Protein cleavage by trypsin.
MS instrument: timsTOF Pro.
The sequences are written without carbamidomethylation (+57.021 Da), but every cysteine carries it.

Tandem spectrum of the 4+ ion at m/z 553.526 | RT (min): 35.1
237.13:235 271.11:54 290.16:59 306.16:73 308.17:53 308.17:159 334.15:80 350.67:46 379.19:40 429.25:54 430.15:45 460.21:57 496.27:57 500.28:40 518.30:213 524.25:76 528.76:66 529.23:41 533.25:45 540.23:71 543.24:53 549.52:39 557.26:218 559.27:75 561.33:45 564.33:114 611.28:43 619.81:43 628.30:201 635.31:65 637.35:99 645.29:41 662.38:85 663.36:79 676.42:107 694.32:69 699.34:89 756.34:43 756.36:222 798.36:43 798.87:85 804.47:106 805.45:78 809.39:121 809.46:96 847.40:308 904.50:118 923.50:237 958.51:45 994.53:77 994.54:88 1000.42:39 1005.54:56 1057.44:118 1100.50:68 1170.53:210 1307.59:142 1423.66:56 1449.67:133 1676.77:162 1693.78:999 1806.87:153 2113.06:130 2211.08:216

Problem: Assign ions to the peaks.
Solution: 1693.78 y16 | 847.40 y16++ | 237.13 b2 | 756.36 y7 | 557.26 y4 | 2211.08 precursor | 518.30 b5 | 1170.53 y11 | 628.30 y5 | 1676.77 y16-NH3 | 308.17 b3 | 1806.87 y17 | 1307.59 y12 | 1449.67 y14 | 904.50 b9 | 1057.44 y10 | 637.35 PFAAHL internal | 699.34 y6 | 798.87 y15++ | 334.15 y9+++ | 306.16 y2 | 540.23 y4-NH3 | 528.76 y20++++ | 635.31 y18+++ | 290.16 b3-H2O | 460.21 y13+++ | 429.25 LPFA internal | 611.28 y5-NH3 | 529.23 y10++ | 645.29 y12-H2O++ | 1000.42 y9

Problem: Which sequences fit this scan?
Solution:
1. VHAPLPFAAHLGDEGAANHMR: confident